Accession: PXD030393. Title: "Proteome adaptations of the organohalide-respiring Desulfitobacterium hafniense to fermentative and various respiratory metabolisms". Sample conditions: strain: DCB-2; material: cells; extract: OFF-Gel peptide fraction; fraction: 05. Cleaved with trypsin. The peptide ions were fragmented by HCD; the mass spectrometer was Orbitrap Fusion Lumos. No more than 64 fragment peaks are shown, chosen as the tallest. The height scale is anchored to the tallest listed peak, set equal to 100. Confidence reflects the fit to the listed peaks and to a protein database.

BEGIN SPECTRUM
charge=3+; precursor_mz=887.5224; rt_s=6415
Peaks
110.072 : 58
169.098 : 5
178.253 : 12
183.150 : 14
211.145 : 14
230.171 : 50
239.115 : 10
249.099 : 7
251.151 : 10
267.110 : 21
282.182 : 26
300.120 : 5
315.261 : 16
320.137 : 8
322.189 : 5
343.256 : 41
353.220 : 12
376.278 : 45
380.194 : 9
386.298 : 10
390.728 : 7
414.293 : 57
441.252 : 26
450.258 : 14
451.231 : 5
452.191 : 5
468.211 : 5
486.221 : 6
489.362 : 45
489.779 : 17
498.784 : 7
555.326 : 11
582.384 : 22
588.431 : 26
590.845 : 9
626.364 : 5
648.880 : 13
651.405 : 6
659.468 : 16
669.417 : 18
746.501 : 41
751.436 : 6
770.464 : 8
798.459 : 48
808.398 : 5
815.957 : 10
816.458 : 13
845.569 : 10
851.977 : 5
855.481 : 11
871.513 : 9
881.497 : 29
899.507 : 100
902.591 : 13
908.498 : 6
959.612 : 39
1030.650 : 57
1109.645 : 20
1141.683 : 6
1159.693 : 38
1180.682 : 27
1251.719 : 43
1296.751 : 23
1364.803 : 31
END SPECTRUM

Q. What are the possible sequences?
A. [TMT6plex]-LAPASETPLAALHEAGGVSAVLK[TMT6plex] (firm)

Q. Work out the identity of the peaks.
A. 899.51 (b7) | 110.07 (immonium H) | 1030.65 (y9) | 414.29 (b2) | 230.17 (whole tag) | 798.46 (b6) | 489.36 (y2) | 376.28 (y1) | 1251.72 (b11) | 343.26 (b1) | 746.50 (y5) | 959.61 (y8) | 1159.69 (y10) | 1364.80 (b12) | 1180.68 (b10) | 282.18 (int. PLA) | 588.43 (y3) | 1296.75 (y11) | 582.38 (b4) | 267.11 (int. HE) | 1109.65 (b9) | 669.42 (b5) | 315.26 (a1) | 659.47 (y4) | 183.15 (int. PL-CO) | 211.15 (int. PL) | 648.88 (y11++) | 816.46 (b14++ isotope) | 902.59 (y7) | 353.22 (int. PLAA) | 815.96 (b14++) | 239.12 (int. HE-CO) | 251.15 (int. LH) | 845.57 (y6) | 386.30 (a2) | 380.19 (int. LHE) | 871.51 (a7) | 770.46 (a6) | 249.10 (int. HE-H2O) | 751.44 (b13++) | 486.22 (int. PASET) | 908.50 (b17++) | 1141.68 (y10-H2O) | 651.41 (b5-H2O) | 322.19 (int. ALH) | 451.23 (int. ALHE) | 169.10 (int. AP)

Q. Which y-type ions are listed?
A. y1, y2, y3, y4, y5, y6, y7, y8, y9, y10 and y11.